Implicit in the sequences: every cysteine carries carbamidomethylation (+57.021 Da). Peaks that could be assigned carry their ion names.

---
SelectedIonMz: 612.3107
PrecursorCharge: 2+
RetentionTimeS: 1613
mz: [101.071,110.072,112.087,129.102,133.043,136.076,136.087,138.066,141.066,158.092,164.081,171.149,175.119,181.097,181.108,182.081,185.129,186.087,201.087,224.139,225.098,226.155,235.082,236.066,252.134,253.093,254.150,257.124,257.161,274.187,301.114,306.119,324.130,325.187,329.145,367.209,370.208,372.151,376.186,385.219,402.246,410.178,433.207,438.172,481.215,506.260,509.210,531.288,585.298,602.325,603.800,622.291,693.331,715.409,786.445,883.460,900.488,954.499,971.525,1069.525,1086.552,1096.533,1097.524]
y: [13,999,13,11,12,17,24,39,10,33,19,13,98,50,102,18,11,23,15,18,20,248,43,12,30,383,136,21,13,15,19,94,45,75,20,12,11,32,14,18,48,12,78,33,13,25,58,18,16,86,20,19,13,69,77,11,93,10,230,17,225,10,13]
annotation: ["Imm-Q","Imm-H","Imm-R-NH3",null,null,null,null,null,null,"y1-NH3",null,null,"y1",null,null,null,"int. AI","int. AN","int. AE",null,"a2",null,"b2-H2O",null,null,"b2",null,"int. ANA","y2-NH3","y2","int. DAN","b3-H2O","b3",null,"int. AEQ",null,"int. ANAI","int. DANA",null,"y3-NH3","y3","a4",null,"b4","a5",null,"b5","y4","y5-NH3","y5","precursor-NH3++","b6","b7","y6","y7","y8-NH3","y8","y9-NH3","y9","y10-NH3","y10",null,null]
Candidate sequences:
1. HDANAIAEQVR, probability 0.99
Elemental formula: C50H82N18O18; Precursor error: +1.1 ppm; Explained intensity: 75%; Bonds covered: 10 of 10; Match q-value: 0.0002; Protein: Protein Thf1 (thf1, Q31MY4); Protein positions: 93-103; Species: Synechococcus elongatus; Observed mass: 1222.607 Da; Order not shown by the fragments: none

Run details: Sample origin: Synechococcus elongatus PCC 7942 = FACHB-805. The sample: strain: PCC 7942; material: isolated thylakoid membranes; genotype: wild type; medium: BG11; treatment: growth light (40 µmol photons m-2 s-1); time: 14 days. Peptides were generated by digestion with trypsin. Acquisition was done on Q Exactive.